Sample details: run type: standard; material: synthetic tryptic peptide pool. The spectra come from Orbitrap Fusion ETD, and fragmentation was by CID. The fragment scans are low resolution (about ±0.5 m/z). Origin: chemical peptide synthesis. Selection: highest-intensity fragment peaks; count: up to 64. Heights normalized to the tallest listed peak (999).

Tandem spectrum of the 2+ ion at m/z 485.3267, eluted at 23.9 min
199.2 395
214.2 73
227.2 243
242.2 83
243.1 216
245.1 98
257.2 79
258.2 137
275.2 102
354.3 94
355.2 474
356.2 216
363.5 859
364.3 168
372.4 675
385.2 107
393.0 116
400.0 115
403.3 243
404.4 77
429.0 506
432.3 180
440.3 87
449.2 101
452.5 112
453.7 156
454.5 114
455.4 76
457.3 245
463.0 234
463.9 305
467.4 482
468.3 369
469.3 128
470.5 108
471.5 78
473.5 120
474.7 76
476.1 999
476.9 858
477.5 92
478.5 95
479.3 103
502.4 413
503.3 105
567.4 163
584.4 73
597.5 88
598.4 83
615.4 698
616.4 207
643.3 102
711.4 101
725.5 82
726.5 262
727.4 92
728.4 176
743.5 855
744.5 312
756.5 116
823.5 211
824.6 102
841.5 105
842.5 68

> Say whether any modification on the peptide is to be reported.
None to report.

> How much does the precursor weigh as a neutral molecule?
Taking the proton mass 1.00728 off the m/z and then multiplying by 2 gives 968.639 Da.

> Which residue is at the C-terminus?
Lysine (K)

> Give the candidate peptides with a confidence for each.
LLQIVKQK
Confidence in the match: secure, 99%
Could also be: none found

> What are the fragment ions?
m/z 199.2: a2
m/z 227.2: b2
m/z 257.2: y2-H2O
m/z 275.2: y2
m/z 355.2: b3
m/z 372.4: y6^2+
m/z 385.2: y3-H2O
m/z 403.3: y3
m/z 404.4: y3 M+1
m/z 429.0: y7^2+
m/z 476.1: precursor-H2O^2+
m/z 502.4: y4
m/z 503.3: y4 M+1
m/z 567.4: b5
m/z 615.4: y5
m/z 616.4: y5 M+1
m/z 726.5: y6-NH3
m/z 727.4: y6-NH3 M+1
m/z 743.5: y6
m/z 744.5: y6 M+1
m/z 823.5: b7
m/z 824.6: b7 M+1

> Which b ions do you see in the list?
b2, b3, b5 and b7.

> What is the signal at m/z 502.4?
The peak at m/z 502.4 is y4: the last 4 residues (VKQK), charge 1+.

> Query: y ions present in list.
y2, y3, y4, y5, y6 and y7.